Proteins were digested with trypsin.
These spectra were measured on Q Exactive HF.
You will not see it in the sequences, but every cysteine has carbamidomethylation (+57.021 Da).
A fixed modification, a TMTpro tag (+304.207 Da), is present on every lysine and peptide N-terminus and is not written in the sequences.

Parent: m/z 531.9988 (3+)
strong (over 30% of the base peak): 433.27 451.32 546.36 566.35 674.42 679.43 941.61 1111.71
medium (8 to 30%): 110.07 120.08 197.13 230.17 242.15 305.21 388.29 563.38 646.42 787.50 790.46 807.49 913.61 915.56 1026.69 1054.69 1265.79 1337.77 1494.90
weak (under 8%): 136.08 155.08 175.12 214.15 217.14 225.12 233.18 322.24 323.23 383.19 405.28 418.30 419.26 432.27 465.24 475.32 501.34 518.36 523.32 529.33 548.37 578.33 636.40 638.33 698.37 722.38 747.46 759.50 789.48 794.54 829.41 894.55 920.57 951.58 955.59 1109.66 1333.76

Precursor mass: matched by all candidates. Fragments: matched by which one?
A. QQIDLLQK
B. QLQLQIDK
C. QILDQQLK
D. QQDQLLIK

QLQLQIDK, option B.

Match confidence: 99%
Peak assignments: int. LQ-CO at 214.15, int. LQ at 242.15, cleaved tag at 305.21, a1 at 405.28, b1 at 433.27, y1 at 451.32, a2 at 518.36, b2-NH3 at 529.33, b2 at 546.36, y2 at 566.35, a3 at 646.42, b3 at 674.42, y3 at 679.43, a4 at 759.50, b4 at 787.50, y4-H2O at 789.48, y4-NH3 at 790.46, y4 at 807.49, b5 at 915.56, y5 at 920.57